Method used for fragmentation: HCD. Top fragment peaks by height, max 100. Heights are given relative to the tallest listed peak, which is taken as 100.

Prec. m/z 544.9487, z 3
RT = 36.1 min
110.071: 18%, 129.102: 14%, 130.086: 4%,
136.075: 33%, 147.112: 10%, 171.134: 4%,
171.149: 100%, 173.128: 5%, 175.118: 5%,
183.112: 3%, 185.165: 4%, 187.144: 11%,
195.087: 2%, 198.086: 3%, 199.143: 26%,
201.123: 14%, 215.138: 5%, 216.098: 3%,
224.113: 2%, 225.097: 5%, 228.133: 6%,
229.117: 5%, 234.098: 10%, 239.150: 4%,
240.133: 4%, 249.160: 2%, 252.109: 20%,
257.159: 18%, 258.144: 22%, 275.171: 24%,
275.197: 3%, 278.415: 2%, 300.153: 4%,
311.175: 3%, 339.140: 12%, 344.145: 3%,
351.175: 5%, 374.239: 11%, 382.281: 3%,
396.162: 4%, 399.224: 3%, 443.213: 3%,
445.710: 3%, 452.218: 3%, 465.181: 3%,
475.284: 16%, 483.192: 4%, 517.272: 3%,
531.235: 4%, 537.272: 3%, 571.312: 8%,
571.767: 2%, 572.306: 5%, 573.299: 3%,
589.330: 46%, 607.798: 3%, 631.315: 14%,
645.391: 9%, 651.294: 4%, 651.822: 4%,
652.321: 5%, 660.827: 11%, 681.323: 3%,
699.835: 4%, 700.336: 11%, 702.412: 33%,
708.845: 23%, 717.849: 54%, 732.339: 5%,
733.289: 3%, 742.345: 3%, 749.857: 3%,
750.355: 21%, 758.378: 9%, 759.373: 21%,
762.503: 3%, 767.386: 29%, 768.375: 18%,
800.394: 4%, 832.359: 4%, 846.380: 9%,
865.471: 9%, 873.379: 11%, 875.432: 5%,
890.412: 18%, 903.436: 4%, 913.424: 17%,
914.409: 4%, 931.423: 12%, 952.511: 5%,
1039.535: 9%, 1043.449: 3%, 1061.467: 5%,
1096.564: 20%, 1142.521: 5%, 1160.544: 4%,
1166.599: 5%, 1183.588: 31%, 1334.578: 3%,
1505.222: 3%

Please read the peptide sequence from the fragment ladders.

Since the precursor at m/z 544.9487 has charge 3+, its neutral mass is 1631.824 Da.

Series: y; read from: C-terminus; start: water plus a proton (19.018):
y1 147.112: +128.094 = K
y2 275.171: +128.059 = Q
y3 374.239: +99.068 = V
y4 475.284: +101.045 = T
y5 589.330: +114.046 = N
y6 702.412: +113.082 = L/I
y7 865.471: +163.059 = Y
y8 952.511: +87.040 = S
y9 1039.535: +87.024 = S
y10 1096.564: +57.029 = G
y11 1183.588: +87.024 = S
The whole peptide (MH+) lies 449.24 above the last y ion, matching residues left unassigned

b series from the N-terminal end, starting value H+ (1.007):
b2 199.143: +198.136 = a gap consistent with V + V
b ion 537.272: +338.129 = residues left unassigned
b ion 681.323: +144.051 = perhaps G + S (order unknown)
b ion 768.375: +87.052 = S
b ion 931.423: +163.048 = Y

From b 199.143, y 1183.588 and the neutral mass: 251.11 = perhaps H + N (order unknown)

Combined: [198.136 Da][251.11 Da]SGSSYLNTVQK. These steps give only the mass of each gap. I and L are not distinguished.

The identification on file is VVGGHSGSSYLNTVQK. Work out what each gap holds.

The gap of 198.136 is VV, calculated 198.137.
The gap of 251.11 is GGH, calculated 251.102.
Total: 1631.827 Da calculated, 1631.824 Da from the precursor.

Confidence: very strong
Peak identities:
110.07	Imm-H
129.10	y1-18
130.09	y1-17
136.08	Imm-Y
147.11	y1
171.15	a2
173.13	int. TV-28
183.11	int. TV-18
195.09	int. GH
198.09	int. NT-18
199.14	b2
201.12	int. TV
216.10	int. NT
225.10	int. HS
228.13	int. LN
252.11	int. GGH
257.16	y2-18
258.14	y2-17
275.17	y2
339.14	int. GGHS
351.18	int. VGGH
374.24	y3
475.28	y4
537.27	b6
571.31	y5-18
572.31	y5-17
589.33	y5
651.82	y12-18(2+)
652.32	y12-17(2+)
660.83	y12(2+)
681.32	b8
702.41	y6
708.85	y14-18(2+)
717.85	y14(2+)
750.36	b9-18
758.38	y15-18(2+)
767.39	y15(2+)
768.38	b9
865.47	y7
913.42	b10-18
931.42	b10
952.51	y8
1039.54	y9
1096.56	y10
1183.59	y11